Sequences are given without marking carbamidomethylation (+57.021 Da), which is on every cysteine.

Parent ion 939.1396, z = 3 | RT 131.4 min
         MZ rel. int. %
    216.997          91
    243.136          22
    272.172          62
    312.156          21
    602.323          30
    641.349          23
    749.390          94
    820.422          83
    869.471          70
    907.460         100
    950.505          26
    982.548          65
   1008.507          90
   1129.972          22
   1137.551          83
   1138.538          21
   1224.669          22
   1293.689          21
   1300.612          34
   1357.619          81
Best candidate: KNVAEVLDILESFGYETSAFQTTPR
P(correct): 0.99
Modified residues: none; Monoisotopic mass: 2814.4076 Da; Precursor error: -3.8 ppm; Matched intensity: 79%; Backbone bonds with an ion: 12 of 24; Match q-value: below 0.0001; Order not shown by the fragments: K1-D8, L10-E11, S12-F13, Q21-T23, P24-R25
Identified fragments: 272.172 [y2], 602.323 [y5], 749.390 [y6], 820.422 [y7], 869.471 [b8], 907.460 [y8], 982.548 [b9], 1008.507 [y9], 1137.551 [y10], 1224.669 [b11], 1293.689 [b12-H2O], 1300.612 [y11], 1357.619 [y12]

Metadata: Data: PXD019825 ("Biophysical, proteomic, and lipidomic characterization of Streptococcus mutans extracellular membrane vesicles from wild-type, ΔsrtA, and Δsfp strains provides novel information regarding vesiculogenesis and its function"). The material is from Streptococcus mutans serotype C. The sample: material: cytoplasmic membrane; medium: Terleckyj defined medium; genotype: sfp deletion. Protein cleavage by trypsin. Acquisition was done on Q Exactive HF.